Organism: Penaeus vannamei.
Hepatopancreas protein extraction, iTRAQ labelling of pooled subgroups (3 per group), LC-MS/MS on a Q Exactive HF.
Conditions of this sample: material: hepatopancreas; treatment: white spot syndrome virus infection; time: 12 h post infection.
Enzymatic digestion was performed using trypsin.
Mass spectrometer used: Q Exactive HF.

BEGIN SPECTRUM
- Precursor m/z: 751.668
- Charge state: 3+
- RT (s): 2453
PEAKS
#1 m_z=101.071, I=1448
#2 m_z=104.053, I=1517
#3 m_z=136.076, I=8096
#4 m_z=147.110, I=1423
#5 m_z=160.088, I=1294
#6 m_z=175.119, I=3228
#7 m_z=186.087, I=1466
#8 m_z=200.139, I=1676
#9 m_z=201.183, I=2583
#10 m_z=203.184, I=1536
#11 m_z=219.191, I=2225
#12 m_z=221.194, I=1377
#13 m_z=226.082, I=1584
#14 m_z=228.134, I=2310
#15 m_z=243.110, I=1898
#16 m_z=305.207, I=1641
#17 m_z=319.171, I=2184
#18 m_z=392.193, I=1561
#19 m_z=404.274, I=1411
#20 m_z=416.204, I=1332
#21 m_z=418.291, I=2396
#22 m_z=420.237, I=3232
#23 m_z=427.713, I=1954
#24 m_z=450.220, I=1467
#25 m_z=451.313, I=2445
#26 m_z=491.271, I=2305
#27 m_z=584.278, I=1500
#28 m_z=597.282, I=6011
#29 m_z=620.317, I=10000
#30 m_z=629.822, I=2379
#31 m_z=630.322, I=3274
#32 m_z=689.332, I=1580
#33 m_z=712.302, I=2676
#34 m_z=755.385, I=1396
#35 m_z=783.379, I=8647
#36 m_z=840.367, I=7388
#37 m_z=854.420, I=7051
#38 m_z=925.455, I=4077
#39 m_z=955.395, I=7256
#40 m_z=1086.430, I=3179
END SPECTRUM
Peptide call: [iTRAQ8plex]-DAEYAANQMDGADFMGSR (near certain, 99%)
Modifications: an iTRAQ 8-plex tag on the N-terminus; Share of listed intensity explained: 70%; Source protein: RNA-binding protein Rsf1 (C7M84_024533, A0A423U0S6); Location: 61-78; Taxon: Penaeus vannamei
Fragment ions:
| m/z | ion |
|---|---|
| 101.071 | Imm-Q |
| 104.053 | Imm-M |
| 136.076 | Imm-Y |
| 160.088 | y3²⁺ |
| 175.119 | y1 |
| 186.087 | int. AN |
| 243.110 | int. NQ |
| 319.171 | y3 |
| 420.237 | b1 |
| 450.220 | y4 |
| 491.271 | b2 |
| 597.282 | y5 |
| 620.317 | b3 |
| 712.302 | y6 |
| 755.385 | a4 |
| 783.379 | b4 |
| 840.367 | y8 |
| 854.420 | b5 |
| 925.455 | b6 |
| 955.395 | y9 |
| 1086.430 | y10 |